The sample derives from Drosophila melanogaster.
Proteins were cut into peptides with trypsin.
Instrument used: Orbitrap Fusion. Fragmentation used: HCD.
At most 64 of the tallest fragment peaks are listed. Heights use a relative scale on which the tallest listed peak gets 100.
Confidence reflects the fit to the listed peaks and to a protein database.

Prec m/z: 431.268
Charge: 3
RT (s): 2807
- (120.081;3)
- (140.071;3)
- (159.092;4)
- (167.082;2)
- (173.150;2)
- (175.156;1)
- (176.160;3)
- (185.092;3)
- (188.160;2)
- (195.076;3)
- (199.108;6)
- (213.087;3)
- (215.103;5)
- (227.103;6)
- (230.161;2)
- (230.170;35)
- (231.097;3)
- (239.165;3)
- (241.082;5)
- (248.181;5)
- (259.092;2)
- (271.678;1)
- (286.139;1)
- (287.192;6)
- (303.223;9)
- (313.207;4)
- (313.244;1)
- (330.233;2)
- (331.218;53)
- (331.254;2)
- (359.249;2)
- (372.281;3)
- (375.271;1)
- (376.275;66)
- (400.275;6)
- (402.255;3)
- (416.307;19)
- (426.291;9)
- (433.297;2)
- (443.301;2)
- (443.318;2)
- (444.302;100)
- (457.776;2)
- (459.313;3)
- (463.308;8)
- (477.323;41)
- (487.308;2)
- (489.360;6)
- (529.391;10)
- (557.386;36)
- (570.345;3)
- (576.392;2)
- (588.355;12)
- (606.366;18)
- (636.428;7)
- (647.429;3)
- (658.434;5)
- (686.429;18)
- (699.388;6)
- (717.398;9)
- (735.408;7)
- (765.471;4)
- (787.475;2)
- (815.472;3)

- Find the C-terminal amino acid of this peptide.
  Lysine [K].

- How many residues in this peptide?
  7 residues in total.

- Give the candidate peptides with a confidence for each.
  (tmt)-TLIEETK(tmt)
Estimated probability: 0.98

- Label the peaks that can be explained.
  213.087 = int. ET-H2O, 230.161 = y2-H2O++, 230.170 = whole tag, 231.097 = int. ET, 239.165 = y2++, 241.082 = int. EE-H2O, 259.092 = int. EE, 303.223 = a1, 331.218 = b1, 359.249 = y1-NH3, 376.275 = y1, 416.307 = a2, 426.291 = b2-H2O, 444.302 = b2, 459.313 = y2-H2O, 477.323 = y2, 529.391 = a3, 557.386 = b3, 588.355 = y3-H2O, 606.366 = y3, 658.434 = a4, 686.429 = b4, 717.398 = y4-H2O, 735.408 = y4, 787.475 = a5, 815.472 = b5

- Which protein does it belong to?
  ATPase family AAA domain-containing protein 3A homolog (bor, Q9VEX6), residues 124 to 130.

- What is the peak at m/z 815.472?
  Peak m/z 815.472 -> b5: the first 5 residues (TLIEE), charge 1+.

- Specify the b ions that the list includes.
  b1, b2, b3, b4 and b5.